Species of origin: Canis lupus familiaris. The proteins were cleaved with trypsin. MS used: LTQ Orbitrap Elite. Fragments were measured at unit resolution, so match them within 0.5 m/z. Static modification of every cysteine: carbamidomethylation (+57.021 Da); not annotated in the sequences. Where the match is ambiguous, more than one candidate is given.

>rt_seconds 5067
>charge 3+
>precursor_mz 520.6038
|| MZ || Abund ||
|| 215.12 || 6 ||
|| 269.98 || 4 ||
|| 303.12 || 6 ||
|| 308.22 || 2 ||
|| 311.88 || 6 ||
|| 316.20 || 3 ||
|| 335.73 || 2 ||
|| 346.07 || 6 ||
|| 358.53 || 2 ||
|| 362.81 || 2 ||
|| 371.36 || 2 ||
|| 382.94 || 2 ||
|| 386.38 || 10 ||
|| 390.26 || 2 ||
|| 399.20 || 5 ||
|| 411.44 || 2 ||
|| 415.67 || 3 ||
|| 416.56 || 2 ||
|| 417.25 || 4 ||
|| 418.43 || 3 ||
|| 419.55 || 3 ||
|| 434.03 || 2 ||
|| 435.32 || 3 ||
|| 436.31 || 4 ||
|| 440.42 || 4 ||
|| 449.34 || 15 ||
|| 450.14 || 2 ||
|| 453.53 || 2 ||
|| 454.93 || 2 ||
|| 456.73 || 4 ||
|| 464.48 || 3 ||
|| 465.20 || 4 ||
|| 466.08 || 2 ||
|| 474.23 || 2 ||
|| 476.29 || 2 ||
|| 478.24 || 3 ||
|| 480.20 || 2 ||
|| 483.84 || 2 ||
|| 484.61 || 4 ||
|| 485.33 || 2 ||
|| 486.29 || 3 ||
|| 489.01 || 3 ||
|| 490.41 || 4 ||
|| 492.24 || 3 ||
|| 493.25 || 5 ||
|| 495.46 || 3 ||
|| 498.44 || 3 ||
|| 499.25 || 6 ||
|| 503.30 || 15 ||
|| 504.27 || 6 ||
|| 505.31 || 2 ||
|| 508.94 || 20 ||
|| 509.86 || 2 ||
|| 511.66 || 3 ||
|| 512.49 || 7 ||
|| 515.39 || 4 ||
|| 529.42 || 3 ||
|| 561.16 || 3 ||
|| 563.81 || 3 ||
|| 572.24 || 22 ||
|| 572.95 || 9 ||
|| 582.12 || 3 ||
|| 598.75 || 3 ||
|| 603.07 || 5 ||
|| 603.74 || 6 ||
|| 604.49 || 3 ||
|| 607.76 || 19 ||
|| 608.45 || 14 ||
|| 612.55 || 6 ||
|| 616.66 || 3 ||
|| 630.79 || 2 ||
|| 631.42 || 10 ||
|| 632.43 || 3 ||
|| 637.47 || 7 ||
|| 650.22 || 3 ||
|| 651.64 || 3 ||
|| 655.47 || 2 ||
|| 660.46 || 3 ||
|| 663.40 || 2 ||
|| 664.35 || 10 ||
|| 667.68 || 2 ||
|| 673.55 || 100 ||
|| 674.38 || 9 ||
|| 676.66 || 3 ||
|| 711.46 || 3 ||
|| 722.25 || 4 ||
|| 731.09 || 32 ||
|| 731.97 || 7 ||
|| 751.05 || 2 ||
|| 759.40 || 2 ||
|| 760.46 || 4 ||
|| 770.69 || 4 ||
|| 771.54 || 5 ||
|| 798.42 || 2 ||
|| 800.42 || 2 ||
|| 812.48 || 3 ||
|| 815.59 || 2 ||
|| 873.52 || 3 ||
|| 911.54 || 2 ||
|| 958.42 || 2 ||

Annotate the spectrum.
y2 (303.12), y4 (503.30), y5 (631.42), y6 (760.46), y7 (873.52), y9^2+ (572.24), y10^2+ (607.76), y11^2+ (673.55), y11^3+ (449.34), y12^2+ (731.09), b2 (215.12), b3 (346.07), b4 (417.25), b7 (800.42), b10^2+ (572.95), y11-H2O^2+ (664.35), y4 M+1 (504.27), y5 M+1 (632.43)

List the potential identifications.
VDMANRLEQSLQR
Assignment confidence: confident, 99%

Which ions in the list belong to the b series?
b2, b3, b4, b7 and b10.